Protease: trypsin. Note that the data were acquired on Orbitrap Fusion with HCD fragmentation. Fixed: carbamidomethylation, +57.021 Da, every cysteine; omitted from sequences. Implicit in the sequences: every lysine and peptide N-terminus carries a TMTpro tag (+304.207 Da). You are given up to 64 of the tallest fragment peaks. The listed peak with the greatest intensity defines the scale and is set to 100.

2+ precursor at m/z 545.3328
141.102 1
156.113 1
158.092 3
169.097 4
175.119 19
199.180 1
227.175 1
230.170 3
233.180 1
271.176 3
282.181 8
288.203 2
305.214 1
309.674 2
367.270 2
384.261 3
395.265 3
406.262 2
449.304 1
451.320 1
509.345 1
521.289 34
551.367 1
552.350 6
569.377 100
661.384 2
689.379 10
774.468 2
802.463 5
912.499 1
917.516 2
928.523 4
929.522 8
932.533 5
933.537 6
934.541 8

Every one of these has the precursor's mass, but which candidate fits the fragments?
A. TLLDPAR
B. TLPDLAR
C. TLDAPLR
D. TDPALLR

The answer is TDPALLR, option D.

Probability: 0.98
Fragment assignments:
141.102 int. PA-CO
158.092 y1-NH3
169.097 int. PA
175.119 y1
199.180 int. LL-CO
227.175 int. LL
271.176 y2-NH3
282.181 int. PAL
288.203 y2
305.214 cleaved tag
384.261 y3-NH3
395.265 int. PALL
406.262 b1
521.289 b2
552.350 y5-NH3
569.377 y5
661.384 a4
689.379 b4
774.468 a5
802.463 b5